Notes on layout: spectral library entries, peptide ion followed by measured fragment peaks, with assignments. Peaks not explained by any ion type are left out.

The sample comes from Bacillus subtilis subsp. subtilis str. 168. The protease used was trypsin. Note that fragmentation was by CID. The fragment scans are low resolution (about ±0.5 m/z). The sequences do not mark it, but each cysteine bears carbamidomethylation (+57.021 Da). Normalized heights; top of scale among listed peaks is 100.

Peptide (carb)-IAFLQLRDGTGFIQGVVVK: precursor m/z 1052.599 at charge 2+
- 501.4,"19" <y5>
- 729.8,"28" <b6>
- 742.5,"21" <y7>
- 831.3,"100" <b15++>
- 885.6,"51" <b7>
- 946.7,"23" <y9>
- 974.9,"58" <y18++>
- 1000.8,"83" <b8>
- 1001.7,"39" <b8 M+1>
- 1104.8,"55" <y11>
- 1105.8,"28" <y11 M+1>
- 1158.9,"40" <b10>
- 1215.8,"32" <b11>
- 1362.8,"59" <b12>
- 1363.9,"48" <b12 M+1>
- 1376.0,"24" <y13>
- 1476.1,"72" <b13>
- 1477.0,"32" <b13 M+1>
- 1489.0,"18" <y14>
- 1604.0,"26" <b14>
- 1660.9,"22" <b15>
- 1760.1,"46" <b16>
- 1761.1,"43" <b16 M+1>
- 1859.2,"35" <b17>
- 1860.1,"30" <b17 M+1>
- 1958.2,"19" <b18>
Match probability: 85%

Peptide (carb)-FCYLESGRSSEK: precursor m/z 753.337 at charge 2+
- 578.5,"38" <y10++>
- 599.5,"69" <a4>
- 658.4,"87" <y11++>
- 663.5,"26" <y6>
- 861.5,"30" <y8-H2O>
- 879.5,"100" <y8>
- 880.5,"47" <y8 M+1>
- 992.7,"58" <y9>
- 1155.6,"41" <y10>
- 1156.7,"28" <y10 M+1>
- 1359.6,"48" <b11>
- 1360.6,"48" <b11 M+1>
Match probability: 85%